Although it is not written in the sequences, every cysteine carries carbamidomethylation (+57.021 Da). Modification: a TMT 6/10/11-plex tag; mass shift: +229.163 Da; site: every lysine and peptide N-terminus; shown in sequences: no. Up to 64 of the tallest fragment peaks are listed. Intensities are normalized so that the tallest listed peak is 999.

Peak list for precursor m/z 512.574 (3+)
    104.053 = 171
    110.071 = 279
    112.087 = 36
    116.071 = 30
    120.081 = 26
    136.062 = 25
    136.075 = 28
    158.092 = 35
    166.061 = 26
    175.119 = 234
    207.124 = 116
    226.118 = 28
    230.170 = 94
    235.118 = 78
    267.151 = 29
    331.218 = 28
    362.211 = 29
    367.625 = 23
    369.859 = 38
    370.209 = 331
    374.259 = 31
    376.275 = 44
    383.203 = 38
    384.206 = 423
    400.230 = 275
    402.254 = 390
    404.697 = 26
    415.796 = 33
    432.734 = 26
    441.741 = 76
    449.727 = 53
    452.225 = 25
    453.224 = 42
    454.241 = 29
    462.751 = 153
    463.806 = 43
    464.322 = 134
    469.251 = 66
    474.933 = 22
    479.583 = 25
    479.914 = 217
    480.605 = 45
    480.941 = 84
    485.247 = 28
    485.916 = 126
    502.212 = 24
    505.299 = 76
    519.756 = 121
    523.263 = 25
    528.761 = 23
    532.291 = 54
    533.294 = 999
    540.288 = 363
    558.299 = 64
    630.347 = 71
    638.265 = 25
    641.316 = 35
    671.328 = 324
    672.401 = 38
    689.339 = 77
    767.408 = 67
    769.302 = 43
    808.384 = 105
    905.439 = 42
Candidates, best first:
#1 TAMPHMAS(+79.97)PQR: firm
PTMs: phosphorylation on S8; Matched intensity: 74%; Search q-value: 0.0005; Protein match: Msx2-interacting protein (si:ch1073-335m2.2, F1Q618); Residues: 2889-2899; Protein's organism: Danio rerio
Identified fragments:
533.294 b3
384.206 b5 2+
402.254 b2
540.288 y5-H3PO4
671.328 y6-H3PO4
110.071 imm H
400.230 y3
175.119 y1
479.914 parent-H3PO4 3+
104.053 imm M
519.756 b8-H3PO4 2+
207.124 int. PH-CO
808.384 y7-H3PO4
230.170 cleaved tag
235.118 int. PH
505.299 a3
630.347 b4
767.408 b5
469.251 y4-H3PO4
449.727 b6 2+
769.302 y6
453.224 y8-H3PO4 2+
905.439 y8-H3PO4
383.203 y3-NH3
112.087 imm R-NH3
158.092 y1-NH3
374.259 a2
485.247 b7 2+
331.218 b1
226.118 int. PQ
404.697 y7-H3PO4 2+
638.265 y5
502.212 y8 2+

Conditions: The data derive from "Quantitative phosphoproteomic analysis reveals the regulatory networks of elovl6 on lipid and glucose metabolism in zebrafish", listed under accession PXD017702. Material from Danio rerio was analysed. Recorded for this sample: material: liver; extract: IMAC phosphopeptide enrichment; tmt mix: wild type and elovl6 knockout livers. The protein sample was treated with trypsin for digestion. Precursors were fragmented using HCD; instrument: Q Exactive Plus.